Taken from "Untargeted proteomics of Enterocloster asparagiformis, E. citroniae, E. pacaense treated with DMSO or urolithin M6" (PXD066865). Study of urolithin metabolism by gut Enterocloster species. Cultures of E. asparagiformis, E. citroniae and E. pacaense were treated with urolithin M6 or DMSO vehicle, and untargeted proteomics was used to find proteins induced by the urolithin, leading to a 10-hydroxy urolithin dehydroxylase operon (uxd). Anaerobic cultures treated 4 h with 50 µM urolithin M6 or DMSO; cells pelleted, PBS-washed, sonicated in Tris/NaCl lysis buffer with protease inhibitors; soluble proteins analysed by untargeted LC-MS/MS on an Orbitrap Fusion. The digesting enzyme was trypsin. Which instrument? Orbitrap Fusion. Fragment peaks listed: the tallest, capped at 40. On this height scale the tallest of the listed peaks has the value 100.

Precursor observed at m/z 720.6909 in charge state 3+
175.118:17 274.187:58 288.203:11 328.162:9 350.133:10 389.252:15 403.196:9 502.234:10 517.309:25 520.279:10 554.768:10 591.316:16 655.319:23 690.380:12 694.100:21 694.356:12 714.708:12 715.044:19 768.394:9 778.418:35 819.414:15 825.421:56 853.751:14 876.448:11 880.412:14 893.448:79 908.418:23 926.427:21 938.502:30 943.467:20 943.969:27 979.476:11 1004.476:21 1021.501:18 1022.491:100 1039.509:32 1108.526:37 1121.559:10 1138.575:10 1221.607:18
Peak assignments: 175.118 y1 +R; 288.203 y2 +I; 389.252 y3 +T; 517.309 y4 +Q; 778.418 y7 +GGF; 893.448 y8 +D; 1022.491 y9 +E; 1121.559 y10 +V; 350.133 b3 +EGY; 926.427 b8; 1039.509 b9 +L; 1138.575 b10 +V; 1004.476 y9-H2O; 502.234 b5-H2O; 908.418 b8-H2O; 1021.501 b9-H2O; 520.279 internal KYDL
Interpretation: EGYVAKYDLVEDGGFQTIR
Conf.: 99%
Alternative assignments: n/a
PTMs: none | Share of listed intensity explained: 49% | Bond coverage: 10 of 18 | Organism: [Clostridium] asparagiforme | Residues whose order the peaks leave open: E1-Y3, V4-D8, G13-F15
Probably co-isolated: GTLHLNDEVEIIGIHEDVR, charge 3, m/z 720.37; its peaks: 274.187 y2; 655.319 y5; 825.421 y7; 880.412 b8; 938.502 y8; 1108.526 b10; 1221.607 b11